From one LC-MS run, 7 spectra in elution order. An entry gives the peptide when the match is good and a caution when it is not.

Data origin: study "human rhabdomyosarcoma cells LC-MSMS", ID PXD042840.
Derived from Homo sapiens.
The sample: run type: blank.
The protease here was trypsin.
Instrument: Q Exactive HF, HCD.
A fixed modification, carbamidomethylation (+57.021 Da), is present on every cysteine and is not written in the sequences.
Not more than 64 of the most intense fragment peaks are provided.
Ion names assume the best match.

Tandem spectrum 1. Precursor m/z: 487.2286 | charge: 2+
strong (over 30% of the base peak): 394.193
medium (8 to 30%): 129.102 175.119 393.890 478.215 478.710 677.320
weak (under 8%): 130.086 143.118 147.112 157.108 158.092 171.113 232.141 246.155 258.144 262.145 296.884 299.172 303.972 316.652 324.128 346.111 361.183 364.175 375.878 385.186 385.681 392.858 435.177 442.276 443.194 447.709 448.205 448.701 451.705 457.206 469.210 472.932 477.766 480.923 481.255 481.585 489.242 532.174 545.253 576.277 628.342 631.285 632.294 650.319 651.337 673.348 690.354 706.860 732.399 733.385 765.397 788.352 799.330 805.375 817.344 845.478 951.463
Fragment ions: 157.108 [y1-H2O]; 158.092 [y1-NH3]; 175.119 [y1]; 232.141 [y2]; 324.128 [HGE internal]; 346.111 [b3]; 442.276 [y4]; 443.194 [y8-NH3++]; 451.705 [y8++]; 478.215 [precursor-H2O++]; 478.710 [precursor-NH3++]; 532.174 [b5]; 628.342 [y6]; 765.397 [y7]; 799.330 [b8]
Likeliest peptide: ADHGEPIGR plus a sodium ion in place of a proton (+21.982 Da), site not determined (fairly high, 90%)

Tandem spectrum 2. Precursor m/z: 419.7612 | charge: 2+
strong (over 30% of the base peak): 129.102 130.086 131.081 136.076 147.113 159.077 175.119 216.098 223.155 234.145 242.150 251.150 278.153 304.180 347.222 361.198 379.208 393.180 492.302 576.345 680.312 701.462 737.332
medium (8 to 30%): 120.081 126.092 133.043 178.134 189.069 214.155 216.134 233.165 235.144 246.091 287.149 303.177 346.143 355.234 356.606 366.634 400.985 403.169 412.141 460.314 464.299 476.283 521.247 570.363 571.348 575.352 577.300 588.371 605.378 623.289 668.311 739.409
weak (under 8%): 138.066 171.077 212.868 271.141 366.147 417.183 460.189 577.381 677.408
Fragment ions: 129.102 [y1-H2O]; 130.086 [y1-NH3]; 147.113 [y1]; 214.155 [LQ-CO internal]; 216.134 [y2-H2O]; 223.155 [a2]; 234.145 [y2]; 242.150 [LQ internal]; 251.150 [b2]; 355.234 [LQI internal]; 361.198 [b3-H2O]; 379.208 [b3]; 460.314 [y4]; 570.363 [y5-H2O]; 571.348 [y5-NH3]; 577.381 [a5]; 588.371 [y5]; 605.378 [b5]; 701.462 [y6]
Likeliest peptide: HLQILSK (medium, 65%); LHQLSLK (very low, 10%); anything else (very low, 25%)

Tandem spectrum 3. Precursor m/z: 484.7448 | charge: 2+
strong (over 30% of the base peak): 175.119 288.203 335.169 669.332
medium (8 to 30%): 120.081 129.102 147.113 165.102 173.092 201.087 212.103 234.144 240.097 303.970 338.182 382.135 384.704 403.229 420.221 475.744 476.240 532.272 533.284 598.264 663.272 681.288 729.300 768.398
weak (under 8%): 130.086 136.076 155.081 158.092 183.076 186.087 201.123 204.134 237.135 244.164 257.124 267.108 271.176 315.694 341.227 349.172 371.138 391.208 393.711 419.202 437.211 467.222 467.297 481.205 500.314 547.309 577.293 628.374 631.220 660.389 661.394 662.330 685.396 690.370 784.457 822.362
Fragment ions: 158.092 [y1-NH3]; 173.092 [a2]; 175.119 [y1]; 183.076 [b2-H2O]; 201.087 [b2]; 237.135 [VH internal]; 267.108 [HE internal]; 271.176 [y2-NH3]; 288.203 [y2]; 335.169 [y5++]; 382.135 [HED internal]; 384.704 [y6++]; 403.229 [y3]; 419.202 [b4-H2O]; 420.221 [y7++]; 437.211 [b4]; 481.205 [VHED internal]; 532.272 [y4]; 663.272 [b6-H2O]; 669.332 [y5]; 681.288 [b6]; 768.398 [y6]
Likeliest peptide: EAVHEDIR (high, 99%)
Mods: none; Intensity explained: 54%; Protein's organism: Homo sapiens

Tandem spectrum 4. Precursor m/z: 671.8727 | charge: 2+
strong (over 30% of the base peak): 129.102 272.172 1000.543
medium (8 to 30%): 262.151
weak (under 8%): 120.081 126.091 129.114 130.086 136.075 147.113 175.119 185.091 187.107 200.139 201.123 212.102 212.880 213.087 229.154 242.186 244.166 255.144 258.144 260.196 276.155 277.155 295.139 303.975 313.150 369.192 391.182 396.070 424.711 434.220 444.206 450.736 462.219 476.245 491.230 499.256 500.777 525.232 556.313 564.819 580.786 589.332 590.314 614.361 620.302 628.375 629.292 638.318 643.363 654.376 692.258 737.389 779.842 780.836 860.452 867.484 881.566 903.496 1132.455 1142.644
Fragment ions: 129.114 [Imm-R]; 175.119 [y1]; 187.107 [a2]; 262.151 [y2]; 369.192 [b7-NH3++]; 476.245 [y4]; 500.777 [y9++]; 556.313 [y10-NH3++]; 564.819 [y10++]; 589.332 [y5]; 614.361 [y11++]; 737.389 [b7-NH3]; 867.484 [b8]; 903.496 [y8]; 1000.543 [y9]
Likeliest peptide: DVKPSNILVN(deam)SR (fairly high, 95%)
Mods: deamidation on N10; Intensity explained: 21%

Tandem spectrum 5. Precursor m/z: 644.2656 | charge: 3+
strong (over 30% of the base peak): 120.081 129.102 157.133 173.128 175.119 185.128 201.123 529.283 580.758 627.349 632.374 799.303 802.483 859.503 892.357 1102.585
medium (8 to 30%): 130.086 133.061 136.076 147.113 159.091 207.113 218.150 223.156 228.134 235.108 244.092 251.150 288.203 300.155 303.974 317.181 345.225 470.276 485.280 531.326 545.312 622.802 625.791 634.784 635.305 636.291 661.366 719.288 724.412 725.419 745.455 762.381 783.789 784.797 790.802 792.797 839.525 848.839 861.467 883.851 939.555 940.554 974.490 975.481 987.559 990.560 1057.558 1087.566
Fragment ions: 120.081 [Imm-F]; 129.102 [y1-H2O]; 130.086 [y1-NH3]; 147.113 [y1]; 201.123 [y2-NH3]; 207.113 [a2]; 218.150 [y2]; 235.108 [b2]; 636.291 [b11++]; 719.288 [y12++]; 783.789 [b13-H2O++]; 792.797 [b13++]; 799.303 [y13++]; 848.839 [y14++]; 892.357 [y15++]
Likeliest peptide: FSVCVLGDQQHCDEAK, carrying a calcium ion in place of two protons (+37.947 Da) at an undetermined site (fairly high, 90%)
Protein's organism: Homo sapiens

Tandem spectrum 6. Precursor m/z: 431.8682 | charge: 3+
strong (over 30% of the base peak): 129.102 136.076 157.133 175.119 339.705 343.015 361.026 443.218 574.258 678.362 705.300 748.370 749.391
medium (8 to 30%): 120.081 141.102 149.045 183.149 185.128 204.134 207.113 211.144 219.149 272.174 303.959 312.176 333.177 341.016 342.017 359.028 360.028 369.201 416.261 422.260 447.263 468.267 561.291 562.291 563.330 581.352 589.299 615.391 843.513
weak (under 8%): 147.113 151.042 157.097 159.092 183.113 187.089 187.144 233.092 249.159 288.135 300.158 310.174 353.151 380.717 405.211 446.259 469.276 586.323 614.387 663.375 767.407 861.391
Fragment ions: 136.076 [Imm-Y]; 175.119 [y1]; 233.092 [b2]; 288.135 [GVM internal]; 312.176 [y2]; 353.151 [y5++]; 443.218 [y3]; 574.258 [y4]; 589.299 [b6]; 705.300 [y5]; 861.391 [y7]
Likeliest peptide: S(-h2o)YTVGVMMMHR (low, 60%); SYT(-h2o)VGVMMMHR (very low, 25%)
The peaks do not settle the modification site.
Protein's organism: Homo sapiens

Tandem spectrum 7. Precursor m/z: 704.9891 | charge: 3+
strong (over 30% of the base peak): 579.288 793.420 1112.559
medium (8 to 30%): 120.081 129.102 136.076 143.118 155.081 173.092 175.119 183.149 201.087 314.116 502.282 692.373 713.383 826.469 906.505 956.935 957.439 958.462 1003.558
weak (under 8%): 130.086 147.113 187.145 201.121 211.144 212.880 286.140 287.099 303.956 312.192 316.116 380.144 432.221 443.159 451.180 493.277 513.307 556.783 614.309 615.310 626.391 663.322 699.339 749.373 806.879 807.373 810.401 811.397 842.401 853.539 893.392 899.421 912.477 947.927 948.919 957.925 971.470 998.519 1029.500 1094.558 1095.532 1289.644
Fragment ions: 120.081 [Imm-F]; 129.102 [y1-H2O]; 130.086 [y1-NH3]; 147.113 [y1]; 173.092 [a2]; 201.087 [b2]; 316.116 [b3]; 579.288 [y10-NH3++]; 615.310 [y5]; 806.879 [y14++]; 807.373 [y14++ isotope]; 842.401 [y15++]; 899.421 [y16++]; 947.927 [y17-H2O++]; 956.935 [y17++]; 957.439 [y17++ isotope]
Likeliest peptide: AEDNADTLALVFEAPNQEK with a potassium ion in place of a proton (+37.956 Da) (unlocalised) (low, 40%); GGGGGGGGGGGGGRGGGGFHSGGNRGR (very low, 5%); anything else (low, 55%)
More than one sequence is compatible with the scan.